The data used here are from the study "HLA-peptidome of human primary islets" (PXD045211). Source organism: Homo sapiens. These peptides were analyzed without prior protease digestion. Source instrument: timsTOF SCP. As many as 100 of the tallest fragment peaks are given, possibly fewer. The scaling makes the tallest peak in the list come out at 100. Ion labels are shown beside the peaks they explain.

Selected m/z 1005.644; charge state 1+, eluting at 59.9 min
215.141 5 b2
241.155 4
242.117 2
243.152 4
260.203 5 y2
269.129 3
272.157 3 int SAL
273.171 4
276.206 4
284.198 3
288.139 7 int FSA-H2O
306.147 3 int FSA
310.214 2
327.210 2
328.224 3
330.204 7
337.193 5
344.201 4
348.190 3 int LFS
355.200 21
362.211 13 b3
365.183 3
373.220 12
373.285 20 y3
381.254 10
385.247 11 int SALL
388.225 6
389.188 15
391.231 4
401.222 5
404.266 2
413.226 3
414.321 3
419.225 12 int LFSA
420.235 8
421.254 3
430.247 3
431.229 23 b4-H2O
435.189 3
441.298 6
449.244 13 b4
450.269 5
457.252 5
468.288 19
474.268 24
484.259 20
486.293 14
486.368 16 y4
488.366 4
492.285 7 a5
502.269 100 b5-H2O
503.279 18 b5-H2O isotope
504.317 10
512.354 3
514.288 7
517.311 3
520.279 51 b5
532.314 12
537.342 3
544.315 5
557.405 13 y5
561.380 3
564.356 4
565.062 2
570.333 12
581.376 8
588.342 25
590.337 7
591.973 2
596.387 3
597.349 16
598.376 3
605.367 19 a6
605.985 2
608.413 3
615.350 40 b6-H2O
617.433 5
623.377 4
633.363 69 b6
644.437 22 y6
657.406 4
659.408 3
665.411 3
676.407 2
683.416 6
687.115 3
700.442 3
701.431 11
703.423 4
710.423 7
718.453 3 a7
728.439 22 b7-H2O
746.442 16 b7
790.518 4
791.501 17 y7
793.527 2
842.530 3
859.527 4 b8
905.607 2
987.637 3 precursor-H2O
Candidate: TLFSALLIK
Reliability: very high
Could also be: none found
Modified residues: none
Elemental formula: C49H84N10O12
Theoretical neutral mass: 1004.6270 Da
Matched intensity: 55%
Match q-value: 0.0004
Source protein: X-ray repair cross-complementing protein 6 (XRCC6, P12956)
Residues: 380-388
Taxon: Homo sapiens